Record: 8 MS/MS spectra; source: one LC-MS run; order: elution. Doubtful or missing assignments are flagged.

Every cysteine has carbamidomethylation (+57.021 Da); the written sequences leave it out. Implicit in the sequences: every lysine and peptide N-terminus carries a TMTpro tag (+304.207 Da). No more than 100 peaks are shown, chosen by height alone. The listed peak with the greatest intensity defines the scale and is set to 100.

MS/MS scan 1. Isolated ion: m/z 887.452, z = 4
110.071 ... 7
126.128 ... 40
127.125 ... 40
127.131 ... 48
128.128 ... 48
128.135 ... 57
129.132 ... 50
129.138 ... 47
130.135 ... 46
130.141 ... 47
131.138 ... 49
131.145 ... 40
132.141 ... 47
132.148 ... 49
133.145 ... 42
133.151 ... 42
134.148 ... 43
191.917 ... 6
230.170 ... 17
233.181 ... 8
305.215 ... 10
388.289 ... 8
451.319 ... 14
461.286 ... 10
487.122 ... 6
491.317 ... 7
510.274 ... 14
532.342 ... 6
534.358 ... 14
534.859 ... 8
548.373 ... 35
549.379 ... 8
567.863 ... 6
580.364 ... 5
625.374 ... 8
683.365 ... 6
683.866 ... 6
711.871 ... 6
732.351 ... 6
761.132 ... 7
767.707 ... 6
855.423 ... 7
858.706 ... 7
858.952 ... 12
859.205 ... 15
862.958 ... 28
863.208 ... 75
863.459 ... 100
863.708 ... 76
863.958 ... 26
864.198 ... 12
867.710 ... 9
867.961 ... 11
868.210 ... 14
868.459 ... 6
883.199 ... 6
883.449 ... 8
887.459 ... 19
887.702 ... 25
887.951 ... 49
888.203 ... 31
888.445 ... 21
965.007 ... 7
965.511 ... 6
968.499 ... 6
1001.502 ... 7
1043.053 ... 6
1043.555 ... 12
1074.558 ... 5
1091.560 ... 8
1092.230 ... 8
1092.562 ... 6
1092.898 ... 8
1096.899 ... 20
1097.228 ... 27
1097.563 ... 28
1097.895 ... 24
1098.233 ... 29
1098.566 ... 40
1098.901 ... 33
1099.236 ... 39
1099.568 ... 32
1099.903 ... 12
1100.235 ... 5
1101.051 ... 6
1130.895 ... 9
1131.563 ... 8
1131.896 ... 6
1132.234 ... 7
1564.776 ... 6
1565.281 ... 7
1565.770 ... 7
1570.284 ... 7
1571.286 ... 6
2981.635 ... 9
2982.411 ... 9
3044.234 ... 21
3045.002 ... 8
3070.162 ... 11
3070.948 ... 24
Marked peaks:
ion	m/z
tag reporter	126.128
tag reporter	127.125
tag reporter	127.131
tag reporter	128.128
tag reporter	128.135
tag reporter	129.132
tag reporter	129.138
tag reporter	130.135
tag reporter	130.141
tag reporter	131.138
tag reporter	131.145
tag reporter	132.141
tag reporter	132.148
tag reporter	133.145
tag reporter	133.151
tag reporter	134.148
whole tag	305.215
y1	451.319
b5^2	532.342
b6^2	567.863
y2	580.364
b7^2	625.374
p-H3PO4^4	862.958
p-H3PO4^4 M+1	863.208
p-H3PO4^4 M+2	863.459
p-H3PO4^4 M+3	863.708
p-NH3^4	883.199
p-NH3^4 M+1	883.449
y12^2	1001.502
Hits:
* SKPAAADS[+79.9663]EGEEEEEDTAKEK, fair, 80%
* SKPAAADSEGEEEEEDT[+79.9663]AKEK, speculative, 10%
Positional isomers that this scan does not fully resolve.
Precursor neutral mass: 3545.779 Da

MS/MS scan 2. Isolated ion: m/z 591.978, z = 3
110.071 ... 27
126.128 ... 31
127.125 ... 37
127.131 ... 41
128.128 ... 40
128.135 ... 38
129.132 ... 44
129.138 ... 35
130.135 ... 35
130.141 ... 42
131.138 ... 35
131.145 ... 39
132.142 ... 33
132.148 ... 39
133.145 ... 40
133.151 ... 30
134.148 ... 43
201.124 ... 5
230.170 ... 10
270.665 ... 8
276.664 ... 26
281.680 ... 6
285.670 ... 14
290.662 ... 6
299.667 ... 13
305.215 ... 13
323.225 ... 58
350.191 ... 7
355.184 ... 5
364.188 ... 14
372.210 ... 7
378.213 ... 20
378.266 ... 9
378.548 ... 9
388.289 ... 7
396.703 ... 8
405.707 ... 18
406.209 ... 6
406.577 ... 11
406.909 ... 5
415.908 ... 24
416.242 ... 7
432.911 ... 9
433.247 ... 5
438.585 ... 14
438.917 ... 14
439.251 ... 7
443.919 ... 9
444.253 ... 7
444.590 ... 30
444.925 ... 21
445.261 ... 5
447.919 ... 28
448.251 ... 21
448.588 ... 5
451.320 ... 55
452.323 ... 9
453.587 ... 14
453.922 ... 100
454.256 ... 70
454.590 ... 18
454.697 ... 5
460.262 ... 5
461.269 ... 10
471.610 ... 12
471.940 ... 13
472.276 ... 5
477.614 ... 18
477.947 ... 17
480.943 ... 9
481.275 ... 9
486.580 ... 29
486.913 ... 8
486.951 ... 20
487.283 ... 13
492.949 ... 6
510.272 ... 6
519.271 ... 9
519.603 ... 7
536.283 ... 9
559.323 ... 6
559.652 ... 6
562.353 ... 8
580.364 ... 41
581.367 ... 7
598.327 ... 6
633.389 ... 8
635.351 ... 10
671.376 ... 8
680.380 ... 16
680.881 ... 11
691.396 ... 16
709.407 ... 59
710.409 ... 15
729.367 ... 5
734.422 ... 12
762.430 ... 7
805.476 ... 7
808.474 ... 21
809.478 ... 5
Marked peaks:
ion	m/z
immonium H	110.071
tag reporter	126.128
tag reporter	127.125
tag reporter	127.131
tag reporter	128.128
tag reporter	128.135
tag reporter	129.132
tag reporter	129.138
tag reporter	130.135
tag reporter	130.141
tag reporter	131.138
tag reporter	131.145
tag reporter	132.142
tag reporter	132.148
tag reporter	133.145
tag reporter	133.151
tag reporter	134.148
whole tag	305.215
y1	451.320
y1 M+1	452.323
b2	536.283
p-H3PO4^3	559.323
b3	635.351
b4	734.422
y5-H3PO4	805.476
Hits:
* ACVVHGS[+79.9663]DLK, good, 90%
Precursor neutral mass: 1772.912 Da

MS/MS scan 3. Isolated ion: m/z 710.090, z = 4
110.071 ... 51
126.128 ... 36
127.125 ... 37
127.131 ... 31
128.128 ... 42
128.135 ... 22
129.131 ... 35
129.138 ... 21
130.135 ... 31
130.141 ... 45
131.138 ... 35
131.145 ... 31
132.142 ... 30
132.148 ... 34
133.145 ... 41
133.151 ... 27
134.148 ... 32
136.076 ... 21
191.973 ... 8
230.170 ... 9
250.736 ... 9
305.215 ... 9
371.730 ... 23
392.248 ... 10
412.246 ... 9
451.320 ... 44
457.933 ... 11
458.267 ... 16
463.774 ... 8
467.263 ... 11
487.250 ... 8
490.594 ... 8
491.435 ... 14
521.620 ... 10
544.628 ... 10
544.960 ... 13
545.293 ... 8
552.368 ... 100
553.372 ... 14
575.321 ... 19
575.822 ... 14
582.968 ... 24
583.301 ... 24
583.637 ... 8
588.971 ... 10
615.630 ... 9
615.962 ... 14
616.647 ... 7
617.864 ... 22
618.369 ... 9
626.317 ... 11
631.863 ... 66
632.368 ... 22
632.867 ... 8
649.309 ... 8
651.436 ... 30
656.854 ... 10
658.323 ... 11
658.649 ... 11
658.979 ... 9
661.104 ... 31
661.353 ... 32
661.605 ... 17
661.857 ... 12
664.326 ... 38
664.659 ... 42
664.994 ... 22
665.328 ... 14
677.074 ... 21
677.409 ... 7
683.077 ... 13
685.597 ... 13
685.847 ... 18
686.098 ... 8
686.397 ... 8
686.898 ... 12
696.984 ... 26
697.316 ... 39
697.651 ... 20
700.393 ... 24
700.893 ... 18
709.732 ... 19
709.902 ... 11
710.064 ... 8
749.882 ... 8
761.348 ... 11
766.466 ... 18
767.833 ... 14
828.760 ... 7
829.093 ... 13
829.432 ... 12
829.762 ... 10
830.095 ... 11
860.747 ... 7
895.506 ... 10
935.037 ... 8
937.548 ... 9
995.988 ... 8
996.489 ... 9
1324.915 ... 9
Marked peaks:
ion	m/z
immonium H	110.071
tag reporter	126.128
tag reporter	127.125
tag reporter	127.131
tag reporter	128.128
tag reporter	128.135
tag reporter	129.131
tag reporter	129.138
tag reporter	130.135
tag reporter	130.141
tag reporter	131.138
tag reporter	131.145
tag reporter	132.142
tag reporter	132.148
tag reporter	133.145
tag reporter	133.151
tag reporter	134.148
immonium Y	136.076
whole tag	305.215
b4^2	371.730
b1	392.248
y1	451.320
b6^2	463.774
y2	552.368
y2 M+1	553.372
b9-H3PO4^2	575.321
b9-H3PO4^2 M+1	575.822
b10-H3PO4^2	631.863
b10-H3PO4^2 M+1	632.368
b10-H3PO4^2 M+2	632.867
y3	651.436
p-H3PO4^4	685.597
p-H3PO4^4 M+1	685.847
p-H3PO4^4 M+2	686.098
b11-H3PO4^2	700.393
b11-H3PO4^2 M+1	700.893
y4	766.466
y5	895.506
Hits:
* SPPRPSPGS[+79.9663]LHYS[+79.9663]DEDVTK, good, 85%
* SPPRPS[+79.9663]PGSLHYS[+79.9663]DEDVTK, speculative, 10%
Positional isomers that this scan does not fully resolve.
Precursor neutral mass: 2836.331 Da

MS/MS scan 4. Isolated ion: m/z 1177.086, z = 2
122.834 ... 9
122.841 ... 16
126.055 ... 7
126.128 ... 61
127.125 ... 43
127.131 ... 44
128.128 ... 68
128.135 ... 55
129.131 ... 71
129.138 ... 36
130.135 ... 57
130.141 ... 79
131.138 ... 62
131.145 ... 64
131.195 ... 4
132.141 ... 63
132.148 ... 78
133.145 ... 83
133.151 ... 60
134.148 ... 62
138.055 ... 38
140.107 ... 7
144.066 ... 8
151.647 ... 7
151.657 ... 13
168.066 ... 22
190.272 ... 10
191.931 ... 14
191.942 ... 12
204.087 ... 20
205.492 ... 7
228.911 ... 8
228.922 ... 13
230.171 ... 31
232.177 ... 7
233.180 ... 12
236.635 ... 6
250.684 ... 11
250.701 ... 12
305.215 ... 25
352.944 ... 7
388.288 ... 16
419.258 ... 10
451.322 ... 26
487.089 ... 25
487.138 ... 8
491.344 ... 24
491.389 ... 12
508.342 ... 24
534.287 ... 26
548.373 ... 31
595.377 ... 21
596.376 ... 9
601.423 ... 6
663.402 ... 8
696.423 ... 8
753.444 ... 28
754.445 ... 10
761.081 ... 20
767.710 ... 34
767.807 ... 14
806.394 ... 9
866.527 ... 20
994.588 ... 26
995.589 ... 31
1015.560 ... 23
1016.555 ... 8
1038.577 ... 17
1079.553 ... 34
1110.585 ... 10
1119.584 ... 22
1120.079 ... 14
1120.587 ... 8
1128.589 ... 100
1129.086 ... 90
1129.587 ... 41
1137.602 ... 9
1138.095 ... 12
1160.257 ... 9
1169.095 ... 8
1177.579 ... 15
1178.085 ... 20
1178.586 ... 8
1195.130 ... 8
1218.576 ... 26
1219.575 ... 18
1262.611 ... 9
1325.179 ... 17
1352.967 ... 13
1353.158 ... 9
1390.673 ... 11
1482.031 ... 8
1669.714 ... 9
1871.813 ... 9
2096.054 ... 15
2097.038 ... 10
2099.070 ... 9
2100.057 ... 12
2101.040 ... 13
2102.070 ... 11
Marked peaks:
ion	m/z
tag reporter	126.128
tag reporter	127.125
tag reporter	127.131
tag reporter	128.128
tag reporter	128.135
tag reporter	129.131
tag reporter	129.138
tag reporter	130.135
tag reporter	130.141
tag reporter	131.138
tag reporter	131.145
tag reporter	132.141
tag reporter	132.148
tag reporter	133.145
tag reporter	133.151
tag reporter	134.148
whole tag	305.215
b1	419.258
y1	451.322
y2	508.342
b2	534.287
y3	595.377
y3 M+1	596.376
y4	696.423
y5	753.444
y5 M+1	754.445
b5	806.394
y6	866.527
y8	994.588
y8 M+1	995.589
Hits:
* NDGSQS[+79.9663]DTAVGALGTSGK, fair, 75%
* NDGSQSDT[+79.9663]AVGALGTSGK, speculative, 15%
* NDGS[+79.9663]QSDTAVGALGTSGK, speculative, 5%
Positional isomers that this scan does not fully resolve.
Precursor neutral mass: 2352.157 Da

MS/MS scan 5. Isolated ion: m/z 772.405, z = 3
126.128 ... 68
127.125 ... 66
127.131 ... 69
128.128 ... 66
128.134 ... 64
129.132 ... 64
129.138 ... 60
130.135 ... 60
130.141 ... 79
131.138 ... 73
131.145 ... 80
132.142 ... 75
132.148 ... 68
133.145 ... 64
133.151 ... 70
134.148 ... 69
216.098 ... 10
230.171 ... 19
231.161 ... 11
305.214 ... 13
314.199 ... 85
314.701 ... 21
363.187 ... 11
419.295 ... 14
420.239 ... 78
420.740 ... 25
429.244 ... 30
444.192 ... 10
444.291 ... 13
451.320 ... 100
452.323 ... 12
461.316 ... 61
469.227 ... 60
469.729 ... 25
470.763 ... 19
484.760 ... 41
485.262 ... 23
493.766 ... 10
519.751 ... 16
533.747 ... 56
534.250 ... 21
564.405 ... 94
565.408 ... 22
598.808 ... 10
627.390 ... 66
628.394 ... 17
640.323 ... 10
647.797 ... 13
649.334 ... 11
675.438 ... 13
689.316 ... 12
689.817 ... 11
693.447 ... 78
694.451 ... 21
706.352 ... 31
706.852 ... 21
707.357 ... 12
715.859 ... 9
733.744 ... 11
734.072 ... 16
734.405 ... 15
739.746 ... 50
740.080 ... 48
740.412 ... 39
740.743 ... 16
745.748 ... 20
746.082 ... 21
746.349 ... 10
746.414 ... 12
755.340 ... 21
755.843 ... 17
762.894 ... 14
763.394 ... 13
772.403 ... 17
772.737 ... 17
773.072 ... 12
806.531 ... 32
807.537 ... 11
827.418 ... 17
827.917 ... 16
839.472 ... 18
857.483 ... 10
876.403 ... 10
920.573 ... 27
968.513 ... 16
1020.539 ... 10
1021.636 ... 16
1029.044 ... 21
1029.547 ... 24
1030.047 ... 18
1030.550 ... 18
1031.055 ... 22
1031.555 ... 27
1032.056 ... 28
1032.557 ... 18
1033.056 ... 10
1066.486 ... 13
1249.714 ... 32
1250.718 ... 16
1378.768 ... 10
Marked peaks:
ion	m/z
tag reporter	126.128
tag reporter	127.125
tag reporter	127.131
tag reporter	128.128
tag reporter	128.134
tag reporter	129.132
tag reporter	129.138
tag reporter	130.135
tag reporter	130.141
tag reporter	131.138
tag reporter	131.145
tag reporter	132.142
tag reporter	132.148
tag reporter	133.145
tag reporter	133.151
tag reporter	134.148
internal-TN	216.098
b1^2	231.161
whole tag	305.214
b3-H3PO4^2	314.199
b3-H3PO4^2 M+1	314.701
b3^2	363.187
b5-H3PO4^2	420.239
b5-H3PO4^2 M+1	420.740
internal-PMTN	444.192
y1	451.320
y1 M+1	452.323
b1	461.316
b5^2	469.227
b5^2 M+1	469.729
b6-H3PO4^2	484.760
b6-H3PO4^2 M+1	485.262
b6^2	533.747
b6^2 M+1	534.250
y2	564.405
y2 M+1	565.408
b8-H3PO4^2	598.808
b3-H3PO4	627.390
b3-H3PO4 M+1	628.394
b8^2	647.797
b9-H3PO4^2	649.334
y3-H2O	675.438
b9-H2O^2	689.316
b9-H2O^2 M+1	689.817
y3	693.447
y3 M+1	694.451
b10-H3PO4^2	706.352
b10-H3PO4^2 M+1	706.852
b10-H3PO4^2 M+2	707.357
p-H3PO4^3	739.746
p-H3PO4^3 M+1	740.080
p-H3PO4^3 M+2	740.412
p-H3PO4^3 M+3	740.743
b10^2	755.340
b10^2 M+1	755.843
b11-H3PO4^2	762.894
b11-H3PO4^2 M+1	763.394
p^3	772.403
p^3 M+1	772.737
p^3 M+2	773.072
y4	806.531
y4 M+1	807.537
b12-H3PO4^2	827.418
b12-H3PO4^2 M+1	827.917
b5-H3PO4	839.472
b12^2	876.403
y5	920.573
b6-H3PO4	968.513
b6	1066.486
y8	1249.714
y8 M+1	1250.718
y9	1378.768
Hits:
* RPS[+79.9663]PDEPMTNLELK, firm, 99%
Precursor neutral mass: 2314.193 Da

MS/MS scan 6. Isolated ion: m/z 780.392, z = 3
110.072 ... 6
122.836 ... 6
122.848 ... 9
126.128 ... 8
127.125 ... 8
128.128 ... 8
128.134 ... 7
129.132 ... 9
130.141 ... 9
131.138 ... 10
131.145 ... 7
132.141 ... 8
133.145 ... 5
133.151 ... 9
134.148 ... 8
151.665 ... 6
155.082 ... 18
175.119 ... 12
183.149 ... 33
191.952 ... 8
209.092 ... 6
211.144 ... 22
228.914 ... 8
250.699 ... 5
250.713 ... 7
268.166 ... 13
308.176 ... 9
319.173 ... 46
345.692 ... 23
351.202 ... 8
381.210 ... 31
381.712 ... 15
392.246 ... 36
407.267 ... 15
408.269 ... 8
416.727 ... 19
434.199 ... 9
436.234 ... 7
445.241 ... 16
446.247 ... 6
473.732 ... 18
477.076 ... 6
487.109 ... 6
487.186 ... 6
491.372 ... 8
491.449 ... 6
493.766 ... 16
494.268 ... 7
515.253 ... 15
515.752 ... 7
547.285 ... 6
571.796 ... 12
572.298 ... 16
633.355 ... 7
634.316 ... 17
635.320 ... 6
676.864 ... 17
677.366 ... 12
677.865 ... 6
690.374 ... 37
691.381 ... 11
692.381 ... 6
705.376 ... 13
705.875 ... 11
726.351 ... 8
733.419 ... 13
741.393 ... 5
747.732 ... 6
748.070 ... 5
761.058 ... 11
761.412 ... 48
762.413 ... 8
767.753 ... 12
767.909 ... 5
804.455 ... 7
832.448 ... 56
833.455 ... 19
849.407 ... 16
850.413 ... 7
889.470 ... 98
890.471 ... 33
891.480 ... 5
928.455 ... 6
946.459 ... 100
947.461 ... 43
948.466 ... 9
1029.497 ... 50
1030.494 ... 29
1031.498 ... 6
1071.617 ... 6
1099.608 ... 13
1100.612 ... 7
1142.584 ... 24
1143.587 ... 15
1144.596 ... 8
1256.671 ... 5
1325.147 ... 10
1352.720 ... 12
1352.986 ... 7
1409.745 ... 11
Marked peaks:
ion	m/z
tag reporter	126.128
tag reporter	127.125
tag reporter	128.128
tag reporter	128.134
tag reporter	129.132
tag reporter	130.141
tag reporter	131.138
tag reporter	131.145
tag reporter	132.141
tag reporter	133.145
tag reporter	133.151
tag reporter	134.148
internal-GP	155.082
y1	175.119
internal-PL-CO	183.149
y4-NH3^2	209.092
internal-PL	211.144
internal-GPL	268.166
y3	319.173
b1	392.246
y4	434.199
y9^2	473.732
y10-H3PO4^2	515.253
y10-H3PO4^2 M+1	515.752
y5	547.285
y11-H3PO4^2	571.796
y11-H3PO4^2 M+1	572.298
b4	633.355
y6	634.316
y6 M+1	635.320
y13-H3PO4^2	676.864
y13-H3PO4^2 M+1	677.366
y13-H3PO4^2 M+2	677.865
b5	690.374
b5 M+1	691.381
b5 M+2	692.381
y14-H3PO4^2	705.376
y14-H3PO4^2 M+1	705.875
a6	733.419
p-H3PO4^3	747.732
p-H3PO4^3 M+1	748.070
b6	761.412
b6 M+1	762.413
a7	804.455
b7	832.448
b7 M+1	833.455
y8	849.407
y8 M+1	850.413
b8	889.470
b8 M+1	890.471
b8 M+2	891.480
y9-H2O	928.455
y9	946.459
y9 M+1	947.461
y9 M+2	948.466
y10-H3PO4	1029.497
y10-H3PO4 M+1	1030.494
y10-H3PO4 M+2	1031.498
a10	1071.617
b10	1099.608
b10 M+1	1100.612
y11-H3PO4	1142.584
y11-H3PO4 M+1	1143.587
y11-H3PO4 M+2	1144.596
y13-H3PO4	1352.720
y14-H3PO4	1409.745
Hits:
* SPSGGAAGPLLT[+79.9663]PSQSLDGSR, firm, 99%
Precursor neutral mass: 2338.154 Da

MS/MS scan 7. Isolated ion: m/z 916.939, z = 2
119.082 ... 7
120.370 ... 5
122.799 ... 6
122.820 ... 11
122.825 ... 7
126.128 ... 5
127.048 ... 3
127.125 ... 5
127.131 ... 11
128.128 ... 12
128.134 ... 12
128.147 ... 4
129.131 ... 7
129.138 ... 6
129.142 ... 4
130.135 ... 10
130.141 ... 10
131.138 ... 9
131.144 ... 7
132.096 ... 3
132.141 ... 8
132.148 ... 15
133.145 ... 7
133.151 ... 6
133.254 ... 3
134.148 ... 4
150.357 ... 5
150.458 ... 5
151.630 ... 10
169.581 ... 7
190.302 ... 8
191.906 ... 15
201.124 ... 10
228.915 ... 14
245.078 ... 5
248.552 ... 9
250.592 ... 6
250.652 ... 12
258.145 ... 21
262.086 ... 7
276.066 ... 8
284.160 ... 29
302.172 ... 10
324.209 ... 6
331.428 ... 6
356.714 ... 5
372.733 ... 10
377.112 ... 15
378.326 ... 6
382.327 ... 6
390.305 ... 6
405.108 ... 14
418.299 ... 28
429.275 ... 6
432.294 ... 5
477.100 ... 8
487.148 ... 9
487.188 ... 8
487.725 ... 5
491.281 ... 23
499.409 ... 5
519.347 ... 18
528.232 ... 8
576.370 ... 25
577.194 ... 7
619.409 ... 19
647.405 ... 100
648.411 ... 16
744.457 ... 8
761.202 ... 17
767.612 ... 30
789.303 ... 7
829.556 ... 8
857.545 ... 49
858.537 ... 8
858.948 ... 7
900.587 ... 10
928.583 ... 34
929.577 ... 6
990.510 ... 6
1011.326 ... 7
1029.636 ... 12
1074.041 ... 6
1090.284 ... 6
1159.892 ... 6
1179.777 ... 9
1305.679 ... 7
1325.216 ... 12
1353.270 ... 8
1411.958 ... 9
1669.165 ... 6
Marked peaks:
ion	m/z
tag reporter	126.128
tag reporter	127.125
tag reporter	127.131
tag reporter	128.128
tag reporter	128.134
tag reporter	129.131
tag reporter	129.138
tag reporter	129.142
tag reporter	130.135
tag reporter	130.141
tag reporter	131.138
tag reporter	131.144
tag reporter	132.141
tag reporter	132.148
tag reporter	133.145
tag reporter	133.151
tag reporter	134.148
y2-H3PO4	201.124
y3-H3PO4	302.172
internal-TCD	377.112
a1	390.305
internal-CDE	405.108
b1	418.299
b2	519.347
b3	576.370
a4	619.409
b4	647.405
b4 M+1	648.411
b5	744.457
b6	857.545
a7	900.587
b7	928.583
b8	1029.636
Hits:
* LTGAPLATCDETS[+79.9663]I, fair, 70%
* LTGAPLATCDET[+79.9663]SI, speculative, 25%
Positional isomers that this scan does not fully resolve.
Precursor neutral mass: 1831.863 Da

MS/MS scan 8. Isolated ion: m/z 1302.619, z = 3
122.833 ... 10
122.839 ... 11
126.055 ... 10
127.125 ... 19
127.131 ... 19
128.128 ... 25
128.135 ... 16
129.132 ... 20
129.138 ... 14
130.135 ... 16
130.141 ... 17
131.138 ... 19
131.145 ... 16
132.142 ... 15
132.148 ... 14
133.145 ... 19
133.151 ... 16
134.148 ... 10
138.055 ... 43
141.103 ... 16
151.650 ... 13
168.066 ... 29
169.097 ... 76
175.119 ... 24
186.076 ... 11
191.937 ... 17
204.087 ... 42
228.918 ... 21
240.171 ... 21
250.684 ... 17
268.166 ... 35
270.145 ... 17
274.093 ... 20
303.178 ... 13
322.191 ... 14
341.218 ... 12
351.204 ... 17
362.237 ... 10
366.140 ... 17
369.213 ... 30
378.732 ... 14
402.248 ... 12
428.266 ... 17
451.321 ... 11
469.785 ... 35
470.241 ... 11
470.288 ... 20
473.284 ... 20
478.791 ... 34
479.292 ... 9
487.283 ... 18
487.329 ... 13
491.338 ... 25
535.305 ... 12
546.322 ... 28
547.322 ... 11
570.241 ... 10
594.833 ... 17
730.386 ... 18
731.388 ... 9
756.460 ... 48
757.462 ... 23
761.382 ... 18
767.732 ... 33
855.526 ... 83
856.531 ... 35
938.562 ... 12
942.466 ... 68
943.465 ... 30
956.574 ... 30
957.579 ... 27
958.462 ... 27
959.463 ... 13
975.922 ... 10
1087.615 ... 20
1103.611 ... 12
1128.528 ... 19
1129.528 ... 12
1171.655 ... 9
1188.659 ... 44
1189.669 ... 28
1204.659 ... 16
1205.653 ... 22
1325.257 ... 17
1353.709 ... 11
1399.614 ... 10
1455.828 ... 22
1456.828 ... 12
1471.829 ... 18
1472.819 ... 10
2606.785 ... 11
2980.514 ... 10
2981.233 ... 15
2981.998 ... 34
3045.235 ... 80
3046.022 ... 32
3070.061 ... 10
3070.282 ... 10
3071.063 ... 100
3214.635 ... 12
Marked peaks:
ion	m/z
tag reporter	127.125
tag reporter	127.131
tag reporter	128.128
tag reporter	128.135
tag reporter	129.132
tag reporter	129.138
tag reporter	130.135
tag reporter	130.141
tag reporter	131.138
tag reporter	131.145
tag reporter	132.142
tag reporter	132.148
tag reporter	133.145
tag reporter	133.151
tag reporter	134.148
y1	175.119
internal-PAV	268.166
internal-TPA	270.145
y2	303.178
b1	362.237
internal-TPAV	369.213
y3	402.248
y4	473.284
b3	546.322
b3 M+1	547.322
internal-PVDEE	570.241
y6	730.386
y6 M+1	731.388
b5	756.460
b5 M+1	757.462
b6	855.526
b6 M+1	856.531
b7-H2O	938.562
y8	942.466
y8 M+1	943.465
b7	956.574
b7 M+1	957.579
b8	1103.611
y10	1128.528
y10 M+1	1129.528
b9	1204.659
b9 M+1	1205.653
y13-H3PO4	1399.614
b12	1471.829
b12 M+1	1472.819
Hits:
* GPSPLVTM[+15.9949]TPAVPAVTPVDEESS[+79.9663]DGEPDQEAVQR, tentative, 45%
* GPSPLVTM[+15.9949]TPAVPAVTPVDEES[+79.9663]SDGEPDQEAVQR, tentative, 40%
* GPSPLVTM[+15.9949]TPAVPAVT[+79.9663]PVDEESSDGEPDQEAVQR, speculative, 10%
Positional isomers that this scan does not fully resolve.
Precursor neutral mass: 3904.835 Da

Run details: Material from Mus musculus was analysed. Conditions of this sample: material: whole brain; time: postnatal day 21; extract: phosphopeptide immunoaffinity enrichment. The peptides result from digestion with trypsin. Fragmentation: HCD; instrument: Orbitrap Fusion.